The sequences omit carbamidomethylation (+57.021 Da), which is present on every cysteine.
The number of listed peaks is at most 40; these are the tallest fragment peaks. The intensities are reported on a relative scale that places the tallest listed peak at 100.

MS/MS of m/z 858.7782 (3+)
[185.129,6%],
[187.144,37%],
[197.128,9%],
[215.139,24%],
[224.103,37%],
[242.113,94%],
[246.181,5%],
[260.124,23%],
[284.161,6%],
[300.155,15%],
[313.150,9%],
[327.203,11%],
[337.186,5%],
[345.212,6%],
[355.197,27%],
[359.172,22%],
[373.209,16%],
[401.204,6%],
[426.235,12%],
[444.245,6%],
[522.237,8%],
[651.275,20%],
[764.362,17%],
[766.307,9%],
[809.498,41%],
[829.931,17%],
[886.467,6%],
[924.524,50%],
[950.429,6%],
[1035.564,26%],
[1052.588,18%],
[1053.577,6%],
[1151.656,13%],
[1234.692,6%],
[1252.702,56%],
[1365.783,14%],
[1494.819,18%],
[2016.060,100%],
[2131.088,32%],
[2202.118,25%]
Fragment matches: y17 (2016.060), b3-H2O (242.113), y11 (1252.702), y8 (924.524), y7 (809.498), internal-TL-CO (187.144), y18 (2131.088), b4-H2O (355.197), y9-NH3 (1035.564), y19 (2202.118), internal-TL (215.139), b3 (260.124), internal-PFN (359.172), internal-PFNYE (651.275), y13 (1494.819), y9 (1052.588), internal-PFNYEI (764.362), b4 (373.209), internal-LAD (300.155), y12 (1365.783), y10 (1151.656), b5-H2O (426.235), internal-TL-H2O (197.128), internal-PFNY (522.237), internal-LA (185.129), a4 (345.212), b5 (444.245), internal-TLAD (401.204), y15++ (886.467), y11-H2O (1234.692), y2 (246.181)
Top candidate: ASTLADPFNYEITVQN(deam)GKQHIVK
Estimated confidence: confident
Also possible: none close
Mods: deamidation on N16
Elemental formula: C115H180N30O37
Monoisotopic mass: 2573.3126 Da
Precursor mass error: +0.1 ppm
Organism: Nitrososphaera viennensis
Neutral mass: 2573.313 Da
Residues whose order the peaks leave open: A1-T3, P7-F8, N9-Y10, G17-I21, V22-K23

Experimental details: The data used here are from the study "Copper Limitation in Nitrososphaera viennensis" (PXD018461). The sample derives from Nitrososphaera viennensis EN76. Experimental condition: strain: EN76; material: cells; treatment: copper limitation (TETA chelator); time: 13 days; extract: TRIzol protein extract. Digestion: trypsin. Acquisition instrument: Q Exactive Plus. Where isotope peaks gave a fragment's charge, it was converted to its singly charged m/z.